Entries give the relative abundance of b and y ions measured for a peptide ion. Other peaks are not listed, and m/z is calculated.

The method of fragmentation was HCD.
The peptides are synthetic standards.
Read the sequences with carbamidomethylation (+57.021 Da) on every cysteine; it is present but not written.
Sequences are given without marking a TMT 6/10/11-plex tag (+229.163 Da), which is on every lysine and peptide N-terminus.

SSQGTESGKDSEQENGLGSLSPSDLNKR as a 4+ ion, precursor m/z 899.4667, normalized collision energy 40
-----
175.119 = 78 (y1+)
266.692 = 6 (y2++)
317.202 = 30 (b1+)
323.714 = 5 (y3++)
380.256 = 100 (y4++)
404.234 = 22 (b2+)
437.769 = 4 (y5++)
529.811 = 40 (y7++)
532.293 = 28 (b3+)
532.377 = 5 (y2+)
573.327 = 21 (y8++)
589.314 = 23 (b4+)
629.869 = 9 (y9++)
646.420 = 5 (y3+)
660.862 = 20 (b9++)
673.385 = 11 (y10++)
690.362 = 27 (b5+)
701.896 = 14 (y11++)
718.375 = 69 (b10++)
758.438 = 4 (y12++)
759.504 = 50 (y4+)
761.891 = 18 (b11++)
786.949 = 9 (y13++)
819.405 = 38 (b6+)
826.412 = 44 (b12++)
843.970 = 11 (y14++)
874.531 = 8 (y5+)
890.442 = 35 (b13++)
906.437 = 19 (b7+)
954.963 = 29 (b14++)
961.563 = 10 (y6+)
963.458 = 14 (b8+)
972.521 = 5 (y16++)
1011.984 = 26 (b15++)
1040.495 = 40 (b16++)
1058.616 = 64 (y7+)
1080.558 = 6 (y18++)
1097.037 = 7 (b17++)
1125.548 = 11 (b18++)
1140.916 = 4 (b27+++)
1145.648 = 35 (y8+)
1169.064 = 4 (b19++)
1258.732 = 12 (y9+)
1345.764 = 11 (y10+)
1402.785 = 27 (y11+)
1572.891 = 6 (y13+)
-----

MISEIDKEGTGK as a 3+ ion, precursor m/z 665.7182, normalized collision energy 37
-----
361.211 = 53 (b1+)
376.276 = 10 (y1+)
433.297 = 15 (y2+)
474.295 = 23 (b2+)
534.345 = 8 (y3+)
539.337 = 100 (y6++)
561.327 = 9 (b3+)
591.366 = 33 (y4+)
596.851 = 9 (y7++)
653.393 = 14 (y8++)
690.369 = 21 (b4+)
702.894 = 13 (b8++)
717.914 = 5 (y9++)
720.409 = 14 (y5+)
761.430 = 22 (y10++)
781.929 = 3 (b10++)
803.453 = 7 (b5+)
810.439 = 3 (b11++)
817.972 = 19 (y11++)
918.480 = 34 (b6+)
1305.778 = 1 (y8+)
-----

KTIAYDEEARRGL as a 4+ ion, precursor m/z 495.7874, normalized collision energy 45
-----
132.102 = 6 (y1+)
189.123 = 5 (y2+)
251.166 = 2 (y4++)
286.685 = 55 (y5++)
294.218 = 18 (b1++)
344.742 = 60 (b2++)
351.206 = 16 (y6++)
401.284 = 89 (b3++)
415.728 = 41 (y7++)
436.802 = 100 (b4++)
501.326 = 3 (y4+)
518.334 = 19 (b5++)
554.773 = 4 (y9++)
575.847 = 90 (b6++)
587.428 = 5 (b1+)
590.291 = 12 (y10++)
640.369 = 10 (b7++)
646.833 = 3 (y11++)
688.476 = 5 (b2+)
697.357 = 3 (y12++)
704.890 = 3 (b8++)
830.448 = 6 (y7+)
872.597 = 3 (b4+)
1179.575 = 2 (y10+)
-----

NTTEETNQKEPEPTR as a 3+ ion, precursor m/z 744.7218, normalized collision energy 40
-----
175.119 = 58 (y1+)
344.213 = 30 (b1+)
373.219 = 75 (y3+)
445.261 = 18 (b2+)
546.308 = 10 (b3+)
599.315 = 100 (y5+)
607.341 = 5 (y8++)
664.362 = 6 (y9++)
675.351 = 32 (b4+)
714.886 = 14 (y10++)
728.357 = 15 (y6+)
752.904 = 19 (b9++)
804.394 = 27 (b5+)
817.425 = 30 (b10++)
865.952 = 5 (b11++)
894.452 = 6 (y13++)
905.441 = 8 (b6+)
930.473 = 25 (b12++)
944.976 = 8 (y14++)
1019.484 = 11 (b7+)
1029.523 = 16 (b14++)
1085.615 = 7 (y7+)
1147.543 = 12 (b8+)
-----

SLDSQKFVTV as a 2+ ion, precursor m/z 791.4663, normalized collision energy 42
-----
219.134 = 7 (y2+)
317.202 = 63 (b1+)
318.202 = 4 (y3+)
430.286 = 19 (b2+)
545.313 = 100 (b3+)
559.335 = 51 (b6++)
632.345 = 19 (b4+)
632.869 = 38 (b7++)
633.369 = 17 (y9++)
682.403 = 11 (b8++)
732.927 = 4 (b9++)
760.404 = 20 (b5+)
822.529 = 7 (y5+)
950.587 = 1 (y6+)
1037.619 = 7 (y7+)
1117.662 = 1 (b6+)
1152.646 = 2 (y8+)
1265.730 = 2 (y9+)
-----

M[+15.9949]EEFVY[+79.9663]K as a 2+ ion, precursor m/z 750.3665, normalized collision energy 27
-----
376.276 = 1 (y1+)
377.206 = 1 (b1+)
506.248 = 1 (b2+)
619.305 = 1 (y2+)
635.291 = 2 (b3+)
718.374 = 100 (y3+)
865.442 = 2 (y4+)
-----

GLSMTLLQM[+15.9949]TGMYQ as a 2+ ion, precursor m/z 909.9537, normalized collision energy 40
-----
147.076 = 42 (y1+)
287.192 = 15 (b1+)
310.140 = 36 (y2+)
400.276 = 21 (b2+)
487.308 = 37 (b3+)
618.348 = 41 (b4+)
719.396 = 100 (b5+)
832.480 = 93 (b6+)
945.564 = 45 (b7+)
1073.623 = 28 (b8+)
-----

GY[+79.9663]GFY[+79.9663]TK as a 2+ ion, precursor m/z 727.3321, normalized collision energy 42
-----
287.192 = 89 (b1+)
376.276 = 100 (y1+)
477.323 = 66 (y2+)
530.221 = 55 (b2+)
587.243 = 29 (b3+)
720.353 = 21 (y3+)
734.311 = 53 (b4+)
867.422 = 9 (y4+)
924.443 = 24 (y5+)
977.341 = 17 (b5+)
-----

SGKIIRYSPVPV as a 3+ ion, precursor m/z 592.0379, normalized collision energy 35
-----
215.139 = 100 (y2+)
317.202 = 1 (b1+)
366.244 = 1 (b3++)
422.786 = 3 (b4++)
479.328 = 3 (b5++)
557.379 = 3 (b6++)
638.911 = 2 (b7++)
682.427 = 10 (b8++)
700.945 = 1 (y10++)
729.456 = 2 (y11++)
730.953 = 12 (b9++)
780.487 = 47 (b10++)
-----

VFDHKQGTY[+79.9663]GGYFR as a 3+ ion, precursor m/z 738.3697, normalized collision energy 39
-----
175.119 = 56 (y1+)
322.187 = 13 (y2+)
329.239 = 48 (b1+)
364.700 = 1 (b4++)
476.307 = 14 (b2+)
485.251 = 6 (y3+)
542.272 = 4 (y4+)
543.329 = 20 (b5++)
591.334 = 100 (b3+)
599.294 = 7 (y5+)
607.358 = 14 (b6++)
635.869 = 6 (b7++)
728.393 = 9 (b4+)
743.358 = 6 (y10++)
811.888 = 26 (y11++)
836.418 = 1 (b10++)
842.323 = 2 (y6+)
864.929 = 4 (b11++)
869.401 = 2 (y12++)
942.935 = 5 (y13++)
946.461 = 3 (b12++)
1000.392 = 11 (y8+)
1019.995 = 6 (b13++)
-----

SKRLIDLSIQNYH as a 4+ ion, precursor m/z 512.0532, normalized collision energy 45
-----
156.077 = 100 (y1+)
277.525 = 8 (b3+++)
319.140 = 8 (y2+)
337.734 = 3 (b2++)
352.915 = 2 (b5+++)
391.257 = 55 (b6+++)
415.784 = 4 (b3++)
428.952 = 5 (b7+++)
433.183 = 3 (y3+)
457.962 = 20 (b8+++)
472.326 = 2 (b4++)
495.657 = 4 (b9+++)
528.868 = 4 (b5++)
538.343 = 4 (b10+++)
586.382 = 64 (b6++)
642.924 = 12 (b7++)
686.440 = 42 (b8++)
742.982 = 5 (b9++)
807.011 = 3 (b10++)
1171.756 = 2 (b6+)
-----